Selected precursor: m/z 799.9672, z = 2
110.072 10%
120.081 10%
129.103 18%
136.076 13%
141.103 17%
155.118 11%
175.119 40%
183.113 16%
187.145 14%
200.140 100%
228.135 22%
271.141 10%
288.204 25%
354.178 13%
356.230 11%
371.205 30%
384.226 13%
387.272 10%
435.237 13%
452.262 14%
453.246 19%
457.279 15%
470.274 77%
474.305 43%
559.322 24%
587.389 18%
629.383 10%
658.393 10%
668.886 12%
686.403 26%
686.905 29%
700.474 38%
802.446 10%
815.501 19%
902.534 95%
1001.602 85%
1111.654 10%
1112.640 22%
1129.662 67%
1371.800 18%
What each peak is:
175.119	y1
288.204	y2
387.272	y3
474.305	y4
587.389	y5
700.474	y6
815.501	y7
902.534	y8
1001.602	y9
1129.662	y10
1371.800	y11
686.403	y11^2+
228.135	b2
470.274	b3
457.279	y4-NH3
1111.654	y10-H2O
1112.640	y10-NH3
452.262	b3-H2O
453.246	b3-NH3
200.140	a2
356.230	int IK[+114.0429]
371.205	int K[+114.0429]Q
686.905	y11^2+ iso1
Shortlist:
* NIK[+114.0429]QVSDLISVLR - very high
Molecular formula: C69H123N21O22
Theoretical neutral mass: 1597.9152 Da
Precursor error: +2.9 ppm
Intensity explained: 79%
Protein match: Probable ATP-dependent RNA helicase DDX5 (DDX5, P17844)

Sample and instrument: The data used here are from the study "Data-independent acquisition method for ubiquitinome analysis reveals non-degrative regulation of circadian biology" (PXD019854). Origin (species): Homo sapiens. Conditions of this sample: strain: U2OS; material: cells; treatment: MG132 (proteasome inhibitor); dose: 10 µM; time: 4 h; medium: DMEM with 10% fetal bovine serum; extract: diGly (K-ε-GG) antibody enrichment; fraction: pool P1. Peptides were generated by digestion with trypsin. MS/MS on Q Exactive, fragmentation by HCD.